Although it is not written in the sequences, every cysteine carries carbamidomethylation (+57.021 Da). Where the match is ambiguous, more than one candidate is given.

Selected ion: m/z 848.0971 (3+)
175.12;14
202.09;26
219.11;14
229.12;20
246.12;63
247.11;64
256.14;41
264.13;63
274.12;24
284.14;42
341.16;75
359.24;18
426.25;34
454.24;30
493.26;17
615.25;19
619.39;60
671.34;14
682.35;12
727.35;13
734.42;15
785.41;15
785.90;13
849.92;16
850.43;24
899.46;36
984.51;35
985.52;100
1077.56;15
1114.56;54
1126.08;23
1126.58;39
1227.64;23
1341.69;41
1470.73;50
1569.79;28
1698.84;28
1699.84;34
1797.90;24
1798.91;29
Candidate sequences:
#1 QYPWGIVEVENLEHNDFIALR (confidence 0.99)
PTMs: none | Molecular formula: C117H172N30O34 | Theoretical neutral mass: 2541.2652 Da | Intensity explained: 84% | Cleavages seen: 15 of 20 | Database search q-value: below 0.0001 | Observed mass: 2541.269 Da | Stretches of unproven order: Q1-Y2, G5-I6, H14-N15, F17-I18, A19-L20
Peak annotations: [(985.52, "y8"), (341.16, "int. PWG"), (264.13, "a2"), (619.39, "y5"), (1114.56, "y9"), (1470.73, "y12"), (284.14, "int. PW"), (1341.69, "y11"), (256.14, "int. PW-CO"), (1126.58, "y19++ 13C"), (899.46, "y15++"), (984.51, "y17++"), (1699.84, "y14 13C"), (454.24, "int. PWGI"), (1798.91, "y15 13C"), (1569.79, "y13"), (1698.84, "y14"), (1797.90, "y15"), (850.43, "y14++ 13C"), (274.12, "b2-H2O"), (1126.08, "y19++"), (1227.64, "y10"), (229.12, "int. VE"), (615.25, "b5-NH3"), (359.24, "y3"), (493.26, "y8++"), (849.92, "y14++"), (734.42, "y6"), (1077.56, "y18++"), (785.41, "y13++"), (175.12, "y1"), (671.34, "y11++"), (727.35, "b6-H2O"), (682.35, "int. PWGIVE")]

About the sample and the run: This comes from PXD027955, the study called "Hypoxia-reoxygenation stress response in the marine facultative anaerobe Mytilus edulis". The sample was taken from Mytilus edulis. Conditions of this sample: material: digestive gland mitochondria; extract: phosphoprotein enrichment; treatment: normoxic control. Proteolysis: trypsin. Acquisition was done on Q Exactive.